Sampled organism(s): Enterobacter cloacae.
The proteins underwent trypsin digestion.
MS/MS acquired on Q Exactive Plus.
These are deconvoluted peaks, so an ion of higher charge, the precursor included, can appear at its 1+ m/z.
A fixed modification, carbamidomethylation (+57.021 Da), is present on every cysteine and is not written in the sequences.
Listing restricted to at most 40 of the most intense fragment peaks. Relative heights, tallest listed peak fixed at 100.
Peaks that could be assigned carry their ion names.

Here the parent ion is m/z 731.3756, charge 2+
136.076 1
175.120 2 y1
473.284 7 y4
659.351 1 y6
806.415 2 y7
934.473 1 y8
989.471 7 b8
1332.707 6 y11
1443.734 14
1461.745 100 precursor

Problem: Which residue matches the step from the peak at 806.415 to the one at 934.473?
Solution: Taking the difference yields 128.058, in agreement with glutamine (Q), residue mass 128.059.

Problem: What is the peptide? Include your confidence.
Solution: ERELQFADLQGR
Estimated probability: 0.99
Other contenders: n/a

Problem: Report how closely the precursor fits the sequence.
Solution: The calculated m/z comes out at 731.3759, for an error of -0.4 ppm.

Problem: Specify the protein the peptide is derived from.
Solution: Formate acetyltransferase (pflB, A0A4Q2E9X4), residues 200 to 211.